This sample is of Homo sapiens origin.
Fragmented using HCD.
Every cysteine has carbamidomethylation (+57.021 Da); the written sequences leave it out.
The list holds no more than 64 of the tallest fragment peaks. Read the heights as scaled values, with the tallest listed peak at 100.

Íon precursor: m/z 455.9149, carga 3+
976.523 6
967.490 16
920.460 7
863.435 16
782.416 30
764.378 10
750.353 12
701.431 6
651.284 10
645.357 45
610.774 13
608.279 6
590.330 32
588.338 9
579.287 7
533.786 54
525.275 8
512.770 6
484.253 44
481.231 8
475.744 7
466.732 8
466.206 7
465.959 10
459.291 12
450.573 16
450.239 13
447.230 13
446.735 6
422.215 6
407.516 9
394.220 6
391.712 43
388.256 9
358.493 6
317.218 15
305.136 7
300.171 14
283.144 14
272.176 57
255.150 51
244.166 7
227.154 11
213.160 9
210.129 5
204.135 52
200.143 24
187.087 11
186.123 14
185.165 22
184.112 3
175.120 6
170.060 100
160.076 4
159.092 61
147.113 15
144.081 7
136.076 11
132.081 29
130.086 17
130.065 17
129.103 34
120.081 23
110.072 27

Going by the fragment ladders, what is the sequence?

The precursor's neutral mass is 1364.723 Da, given m/z 455.9149 and charge 3+.

y ladder, read from the C-terminal end, beginning with water plus a proton (19.018):
y1 147.113: +128.095 = K
y2 204.135: +57.022 = G
y3 317.218: +113.083 = L/I
y4 388.256: +71.038 = A
y5 459.291: +71.035 = A
y6 588.338: +129.047 = E
y7 645.357: +57.019 = G
y8 782.416: +137.059 = H
y10 967.490: +185.074 = a gap consistent with A + N, or G + Q
Mass difference, last y ion to MH+: 398.24 = an open gap

Partial sequence: [gap 398.24][gap 185.074]HGEAALGK. Each L may be isoleucine.

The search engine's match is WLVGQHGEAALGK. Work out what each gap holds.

Gap 398.24 -> WLV (398.232)
Gap 185.074 -> GQ (185.080)
Calculated mass 1364.720 Da; observed 1364.723 Da.

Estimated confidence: confident, 99%
Peaks accounted for: H immonium (110.072), y1-H2O (129.103), y1-NH3 (130.086), y1 (147.113), W immonium (159.092), internal LV-CO (185.165), y2-H2O (186.123), y2 (204.135), internal LV (213.160), a2 (272.176), b2 (300.171), y3 (317.218), y4 (388.256), y8++ (391.712), internal VGQH (422.215), y9-H2O++ (446.735), y9-NH3++ (447.230), precursor-NH3+++ (450.239), precursor-NH3+++ iso1 (450.573), y5 (459.291), b9-NH3++ (481.231), y10++ (484.253), y11-NH3++ (525.275), y11++ (533.786), y6 (588.338), y12++ (590.330), y7 (645.357), y8 (782.416), y10 (967.490)